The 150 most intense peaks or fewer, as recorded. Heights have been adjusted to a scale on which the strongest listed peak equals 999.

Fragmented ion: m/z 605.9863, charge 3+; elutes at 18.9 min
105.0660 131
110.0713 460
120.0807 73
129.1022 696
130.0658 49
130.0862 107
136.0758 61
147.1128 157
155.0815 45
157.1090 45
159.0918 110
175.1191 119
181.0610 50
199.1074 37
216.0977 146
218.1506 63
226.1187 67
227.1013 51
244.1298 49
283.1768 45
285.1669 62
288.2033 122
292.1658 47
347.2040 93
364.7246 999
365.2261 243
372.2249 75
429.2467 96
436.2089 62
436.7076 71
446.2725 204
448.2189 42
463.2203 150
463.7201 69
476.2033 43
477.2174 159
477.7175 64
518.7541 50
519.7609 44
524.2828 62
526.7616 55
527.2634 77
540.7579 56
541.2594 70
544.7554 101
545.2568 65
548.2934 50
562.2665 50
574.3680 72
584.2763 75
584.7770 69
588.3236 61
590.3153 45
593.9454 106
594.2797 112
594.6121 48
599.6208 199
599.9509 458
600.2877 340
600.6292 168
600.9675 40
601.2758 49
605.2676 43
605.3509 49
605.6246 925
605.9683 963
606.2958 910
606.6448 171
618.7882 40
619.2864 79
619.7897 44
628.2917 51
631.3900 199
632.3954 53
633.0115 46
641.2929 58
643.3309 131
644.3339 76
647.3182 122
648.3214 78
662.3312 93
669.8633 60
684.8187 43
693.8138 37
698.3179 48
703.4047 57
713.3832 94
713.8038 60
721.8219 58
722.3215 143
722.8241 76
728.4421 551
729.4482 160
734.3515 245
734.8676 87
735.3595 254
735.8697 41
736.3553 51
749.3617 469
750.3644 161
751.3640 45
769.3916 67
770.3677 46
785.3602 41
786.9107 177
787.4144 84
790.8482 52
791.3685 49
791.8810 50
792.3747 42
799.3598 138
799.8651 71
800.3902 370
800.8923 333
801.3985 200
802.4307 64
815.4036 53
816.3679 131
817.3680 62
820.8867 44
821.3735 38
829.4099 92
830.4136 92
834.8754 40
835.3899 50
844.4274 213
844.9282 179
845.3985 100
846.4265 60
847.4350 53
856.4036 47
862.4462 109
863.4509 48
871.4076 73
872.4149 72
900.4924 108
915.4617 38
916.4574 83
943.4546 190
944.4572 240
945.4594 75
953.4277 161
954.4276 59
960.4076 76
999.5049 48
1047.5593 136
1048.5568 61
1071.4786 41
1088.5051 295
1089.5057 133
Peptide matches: {"KDFSYKFGDPGKVTAR": 0.99}
Calculated mass: 1814.9315 Da | Error: +3.0 ppm | Intensity explained: 27% | Bonds covered: 13 of 15 | Source protein: Peptidase M16 domain protein (Amuc_0576, B2UPD6) | Residues: 474-489 | Neutral mass: 1814.937 Da | Order not fixed by the main ion series: G8-D9, T14-A15
Peak assignments: 364.7246 (y7++), 728.4421 (y7+), 1088.5051 (b9+), 365.2261 (y7++ isotope), 844.4274 (y15++), 446.2725 (y4+), 631.3900 (y6+), 844.9282 (y15++ isotope), 786.9107 (y14++), 729.4482 (y7+ isotope), 1047.5593 (y10+), 1089.5057 (b9+ isotope), 175.1191 (y1+), 900.4924 (y9+), 544.7554 (b9++), 429.2467 (y4-NH3+), 713.3832 (y13++), 347.2040 (y3+), 787.4144 (y14++ isotope), 916.4574 (b7+), 584.2763 (b10-H2O++), 120.0807 (F immonium), 574.3680 (y5+), 584.7770 (b10-H2O++ isotope), 226.1187 (b2-H2O+), 769.3916 (b6+), 545.2568 (b9++ isotope), 524.2828 (y10++), 1048.5568 (y10+ isotope), 136.0758 (Y immonium), 669.8633 (y12++), 641.2929 (b5+), 632.3954 (y6+ isotope), 227.1013 (b2-NH3+), 244.1298 (b2+), 283.1768 (int. PGK), 157.1090 (y1-H2O+), 448.2189 (int. KFGD), 1071.4786 (b9-NH3+)
Further peaks fit a co-eluting peptide: RQPFGGWNHSSMGPGAK, 3+, precursor 605.29. Ions: 147.1128 (y1+), 218.1506 (y2+), 285.1669 (b2+), 372.2249 (y4+), 643.3309 (b6+), 647.3182 (y7+), 734.3515 (y8+), 829.4099 (b7+), 871.4076 (y9+), 943.4546 (b8+)

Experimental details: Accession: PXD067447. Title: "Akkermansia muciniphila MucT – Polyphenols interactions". The analysed material came from Akkermansia muciniphila ATCC BAA-835. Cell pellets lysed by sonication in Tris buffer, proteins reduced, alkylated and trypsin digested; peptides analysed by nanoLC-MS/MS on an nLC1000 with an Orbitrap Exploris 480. Experimental condition: strain: MucT (ATCC BAA-835); material: cells; medium: basal medium; treatment: vehicle control; time: 21 h. Enzyme: trypsin. The instrument in this experiment was Orbitrap Exploris 480; ions were fragmented by HCD.